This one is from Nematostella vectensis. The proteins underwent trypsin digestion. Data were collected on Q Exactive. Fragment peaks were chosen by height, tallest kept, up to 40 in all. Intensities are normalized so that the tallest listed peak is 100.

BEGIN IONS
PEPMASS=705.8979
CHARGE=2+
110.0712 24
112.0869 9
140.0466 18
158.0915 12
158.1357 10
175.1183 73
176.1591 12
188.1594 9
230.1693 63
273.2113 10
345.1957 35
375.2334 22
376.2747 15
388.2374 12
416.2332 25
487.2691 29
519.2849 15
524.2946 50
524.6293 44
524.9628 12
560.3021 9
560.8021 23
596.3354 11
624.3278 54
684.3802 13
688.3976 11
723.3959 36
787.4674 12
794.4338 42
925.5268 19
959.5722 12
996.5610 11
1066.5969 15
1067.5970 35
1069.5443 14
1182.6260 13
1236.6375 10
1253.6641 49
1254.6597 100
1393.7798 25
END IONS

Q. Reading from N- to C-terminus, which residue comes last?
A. Arginine (R)

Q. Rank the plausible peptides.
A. (+229.16)-DAAHVALETVR
Estimated confidence: 0.99

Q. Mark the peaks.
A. {"110.0712": "imm(H)", "112.0869": "imm(R-NH3)", "158.0915": "y1-NH3", "175.1183": "y1", "230.1693": "tag ion", "345.1957": "b1", "375.2334": "y3", "388.2374": "a2", "416.2332": "b2", "487.2691": "b3", "560.3021": "b9-H2O++", "596.3354": "a4", "624.3278": "b4", "688.3976": "y6", "723.3959": "b5", "787.4674": "y7", "794.4338": "b6", "1066.5969": "y10"}

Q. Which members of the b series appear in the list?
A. b1, b2, b3, b4, b5 and b6.

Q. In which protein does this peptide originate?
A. Macro domain-containing protein (NEMVEDRAFT_v1g35922, A7RJ44), residues 127 to 137 (not unique: other genes encoding it, 1).

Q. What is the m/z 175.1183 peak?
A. You are looking at y1 at m/z 175.1183, which corresponds to the last residue (R), charge 1+.

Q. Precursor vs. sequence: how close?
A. Theoretical m/z = 705.8988, thus error = -1.2 ppm.